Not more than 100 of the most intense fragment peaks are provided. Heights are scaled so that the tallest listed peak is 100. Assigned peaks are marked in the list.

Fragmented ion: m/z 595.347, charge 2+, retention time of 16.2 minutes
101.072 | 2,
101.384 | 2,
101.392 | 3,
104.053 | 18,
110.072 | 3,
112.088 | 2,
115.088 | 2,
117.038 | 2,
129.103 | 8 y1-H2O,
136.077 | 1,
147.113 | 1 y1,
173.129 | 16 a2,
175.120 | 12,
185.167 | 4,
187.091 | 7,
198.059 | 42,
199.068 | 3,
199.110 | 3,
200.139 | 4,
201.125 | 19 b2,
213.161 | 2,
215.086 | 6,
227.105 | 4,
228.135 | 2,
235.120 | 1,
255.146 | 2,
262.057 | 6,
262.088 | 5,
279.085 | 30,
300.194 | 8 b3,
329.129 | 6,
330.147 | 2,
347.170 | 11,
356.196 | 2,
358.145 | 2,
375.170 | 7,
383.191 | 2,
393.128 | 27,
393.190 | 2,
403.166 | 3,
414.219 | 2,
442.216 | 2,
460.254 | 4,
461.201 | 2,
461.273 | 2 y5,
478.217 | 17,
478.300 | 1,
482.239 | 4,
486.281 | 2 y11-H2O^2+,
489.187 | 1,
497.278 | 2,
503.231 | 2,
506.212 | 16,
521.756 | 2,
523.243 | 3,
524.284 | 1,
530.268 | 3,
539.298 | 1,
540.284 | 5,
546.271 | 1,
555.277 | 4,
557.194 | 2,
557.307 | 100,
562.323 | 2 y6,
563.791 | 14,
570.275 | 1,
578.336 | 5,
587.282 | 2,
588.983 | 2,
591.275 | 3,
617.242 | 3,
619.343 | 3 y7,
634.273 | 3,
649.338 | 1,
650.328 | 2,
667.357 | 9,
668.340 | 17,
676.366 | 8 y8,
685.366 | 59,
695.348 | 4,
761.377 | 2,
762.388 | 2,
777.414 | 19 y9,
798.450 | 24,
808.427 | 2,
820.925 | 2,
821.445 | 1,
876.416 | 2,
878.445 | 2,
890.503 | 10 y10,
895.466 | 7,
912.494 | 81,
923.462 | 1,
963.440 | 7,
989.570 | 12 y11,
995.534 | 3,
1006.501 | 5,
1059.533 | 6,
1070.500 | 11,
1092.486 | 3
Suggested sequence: TVVITGGTGSLGK
Est. probability: 90%
Chemical formula: C51H92N14O18
Calculated mass: 1188.6714 Da
Bond coverage: 8 of 12
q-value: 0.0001
Measured neutral mass: 1188.679 Da
Stretches of unproven order: T1-V2, G9-G12

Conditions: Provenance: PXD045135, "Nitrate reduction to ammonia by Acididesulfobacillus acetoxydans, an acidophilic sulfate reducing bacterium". Organism: Acididesulfobacillus acetoxydans. Conditions of this sample: strain: DSM 29876; material: cells; medium: anoxic basal medium with glycerol and yeast extract; time: mid-exponential phase; treatment: sulfate as electron acceptor (20 mM sulfate). Digestion protease: trypsin. How were the spectra acquired? On Orbitrap Exploris 480, using HCD.